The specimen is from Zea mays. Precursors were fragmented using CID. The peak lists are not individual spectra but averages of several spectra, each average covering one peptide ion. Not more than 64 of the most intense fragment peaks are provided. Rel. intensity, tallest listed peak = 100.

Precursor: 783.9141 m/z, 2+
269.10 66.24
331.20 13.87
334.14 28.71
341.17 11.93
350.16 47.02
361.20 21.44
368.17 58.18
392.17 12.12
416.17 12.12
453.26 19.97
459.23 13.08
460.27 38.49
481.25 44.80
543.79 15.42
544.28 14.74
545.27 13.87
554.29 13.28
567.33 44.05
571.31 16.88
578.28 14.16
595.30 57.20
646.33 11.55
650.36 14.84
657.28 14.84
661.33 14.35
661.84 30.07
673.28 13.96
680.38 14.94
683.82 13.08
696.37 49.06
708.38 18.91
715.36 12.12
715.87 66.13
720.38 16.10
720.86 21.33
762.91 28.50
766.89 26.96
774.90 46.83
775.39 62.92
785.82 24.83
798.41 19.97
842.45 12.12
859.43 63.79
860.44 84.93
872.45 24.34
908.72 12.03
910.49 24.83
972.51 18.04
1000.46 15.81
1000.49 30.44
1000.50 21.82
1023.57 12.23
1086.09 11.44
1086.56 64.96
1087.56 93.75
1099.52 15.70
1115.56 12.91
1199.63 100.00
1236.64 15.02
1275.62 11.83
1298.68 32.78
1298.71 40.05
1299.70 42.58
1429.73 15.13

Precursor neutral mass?
1565.814 Da, which is the difference m/z − 1.00728 multiplied by 2.

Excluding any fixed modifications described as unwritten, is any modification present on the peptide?
No, none.

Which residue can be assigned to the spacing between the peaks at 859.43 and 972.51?
The gap equals 113.08 and corresponds to leucine or isoleucine (L/I), which has a residue mass of 113.08.

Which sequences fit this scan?
HMVLNLYEHVGVR
Conf.: secure

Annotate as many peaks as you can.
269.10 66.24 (b2)
331.20 13.87 (y3)
334.14 28.71 (unknown)
341.17 11.93 (unknown)
350.16 47.02 (b3-H2O)
361.20 21.44 (unknown)
368.17 58.18 (b3)
392.17 12.12 (unknown)
416.17 12.12 (unknown)
453.26 19.97 (a4)
459.23 13.08 (unknown)
460.27 38.49 (unknown)
481.25 44.80 (b4)
543.79 15.42 (y9²⁺)
544.28 14.74 (y9²⁺ isotope)
545.27 13.87 (unknown)
554.29 13.28 (unknown)
567.33 44.05 (y5)
571.31 16.88 (unknown)
578.28 14.16 (b5-NH3)
595.30 57.20 (b5)
646.33 11.55 (unknown)
650.36 14.84 (unknown)
657.28 14.84 (unknown)
661.33 14.35 (unknown)
661.84 30.07 (unknown)
673.28 13.96 (unknown)
680.38 14.94 (a6)
683.82 13.08 (unknown)
696.37 49.06 (y6)
708.38 18.91 (b6)
715.36 12.12 (y12²⁺)
715.87 66.13 (unknown)
720.38 16.10 (unknown)
720.86 21.33 (unknown)
762.91 28.50 (unknown)
766.89 26.96 (unknown)
774.90 46.83 (precursor-H2O²⁺)
775.39 62.92 (precursor-NH3²⁺)
785.82 24.83 (unknown)
798.41 19.97 (unknown)
842.45 12.12 (unknown)
859.43 63.79 (y7)
860.44 84.93 (unknown)
872.45 24.34 (unknown)
908.72 12.03 (unknown)
910.49 24.83 (unknown)
972.51 18.04 (y8)
1000.46 15.81 (unknown)
1000.49 30.44 (b8)
1000.50 21.82 (unknown)
1023.57 12.23 (unknown)
1086.09 11.44 (unknown)
1086.56 64.96 (y9)
1087.56 93.75 (unknown)
1099.52 15.70 (unknown)
1115.56 12.91 (unknown)
1199.63 100.00 (y10)
1236.64 15.02 (b10)
1275.62 11.83 (b11-H2O)
1298.68 32.78 (unknown)
1298.71 40.05 (y11)
1299.70 42.58 (y11 isotope)
1429.73 15.13 (y12)